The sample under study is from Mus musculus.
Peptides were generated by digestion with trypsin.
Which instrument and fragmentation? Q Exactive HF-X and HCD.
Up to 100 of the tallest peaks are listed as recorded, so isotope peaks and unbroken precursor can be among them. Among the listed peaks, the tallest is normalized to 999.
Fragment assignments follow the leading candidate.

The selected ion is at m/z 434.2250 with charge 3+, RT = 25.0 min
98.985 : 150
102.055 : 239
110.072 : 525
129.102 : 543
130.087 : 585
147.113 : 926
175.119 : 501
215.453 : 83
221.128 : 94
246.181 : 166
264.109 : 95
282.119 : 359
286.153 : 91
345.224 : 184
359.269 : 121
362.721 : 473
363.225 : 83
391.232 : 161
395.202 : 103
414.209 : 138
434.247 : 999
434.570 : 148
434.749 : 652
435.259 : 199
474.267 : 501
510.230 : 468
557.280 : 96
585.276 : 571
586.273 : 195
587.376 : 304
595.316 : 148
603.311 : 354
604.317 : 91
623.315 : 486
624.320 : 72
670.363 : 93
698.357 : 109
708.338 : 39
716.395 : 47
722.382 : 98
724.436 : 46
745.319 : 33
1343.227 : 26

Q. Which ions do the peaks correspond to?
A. y1 = 175.119; y3 = 345.224; y4 = 474.267; y5 = 603.311; y6 = 716.395; b2 = 286.153; b3 = 414.209; b5 = 585.276; b6 = 698.357; a5 = 557.280; a6 = 670.363; imm E = 102.055; y5 isotope = 604.317

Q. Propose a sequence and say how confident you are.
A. REQGNIEEAVR
Confidence in the match: near certain, 99%
Probable co-eluting peptide: SGHIDIVK, 2+, precursor 434.75. Ions: y1 = 147.113; y2 = 246.181; b3 = 282.119; b4 = 395.202; b5 = 510.230; y5 = 587.376; b6 = 623.315; b7 = 722.382; y6 = 724.436